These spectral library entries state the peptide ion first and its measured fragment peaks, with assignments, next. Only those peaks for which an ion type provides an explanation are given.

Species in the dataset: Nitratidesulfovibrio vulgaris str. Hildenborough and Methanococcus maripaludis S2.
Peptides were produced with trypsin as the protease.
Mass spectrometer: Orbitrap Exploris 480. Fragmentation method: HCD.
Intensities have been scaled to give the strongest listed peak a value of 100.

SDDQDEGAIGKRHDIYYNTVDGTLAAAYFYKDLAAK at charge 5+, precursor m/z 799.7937
129.103:8 <y1-H2O> | 136.076:17 <imm(Y)>
147.113:10 <y1> | 175.072:16 <a2>
203.067:26 <b2> | 218.151:8 <y2>
274.104:12 <internal DGT> | 318.095:10 <b3>
402.273:10 <y4> | 595.320:7 <y10++>
630.838:17 <y11++> | 666.357:37 <y12++>
693.316:10 <b18+++> | 722.898:21 <y13++>
726.998:13 <b19+++> | 773.424:7 <y14++>
801.932:27 <y15++> | 808.463:12 <y7>
850.444:15 <y16-H2O++> | 859.449:100 <y16++>
900.920:14 <b16++> | 908.982:16 <y17++>
955.531:18 <y8> | 982.448:19 <b17++>
1039.475:33 <b18++> | 1080.996:37 <b19-H2O++>
1090.001:42 <b19++> | 1118.592:18 <y9>
1189.632:16 <y10> | 1260.667:14 <y11>
1331.706:9 <y12>
Est. probability: 0.99

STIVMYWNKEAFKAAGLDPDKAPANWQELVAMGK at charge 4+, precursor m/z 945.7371
120.081:25 <imm(F)> | 129.103:100 <y1-H2O>
136.076:34 <imm(Y)> | 189.088:25 <b2>
204.135:31 <y2> | 215.140:23 <internal TI>
284.161:77 <b3-H2O> | 302.173:48 <b3>
335.176:24 <y3> | 401.244:49 <b4>
406.215:43 <y4> | 412.221:21 <internal PDKA>
505.284:21 <y5> | 672.344:56 <y12++>
747.413:20 <y7> | 835.427:24 <b14++>
875.478:25 <y8> | 877.953:56 <y16++>
1013.516:61 <b18++> | 1020.531:25 <y19++>
1061.548:26 <y9> | 1083.562:36 <y29+++>
1091.559:43 <y21++> | 1119.556:32 <b20++>
1127.246:37 <y30+++> | 1160.270:21 <y31+++>
1343.681:90 <y12>
Est. probability: 0.99

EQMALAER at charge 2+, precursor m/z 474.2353
101.071:8 <imm(Q)> | 102.055:19 <a1>
104.053:46 <imm(M)> | 158.093:11 <y1-NH3>
175.091:16 <internal MA-CO> | 175.120:86 <y1>
203.085:9 <internal MA> | 240.099:39 <b2-H2O>
241.083:8 <b2-NH3> | 258.109:21 <b2>
304.163:13 <y2> | 371.141:30 <b3-H2O>
375.200:57 <y3> | 442.176:11 <b4-H2O>
465.233:9 <parent-H2O++> | 488.285:73 <y4>
559.319:100 <y5> | 690.363:95 <y6>
801.395:10 <y7-NH3>
Est. probability: 0.99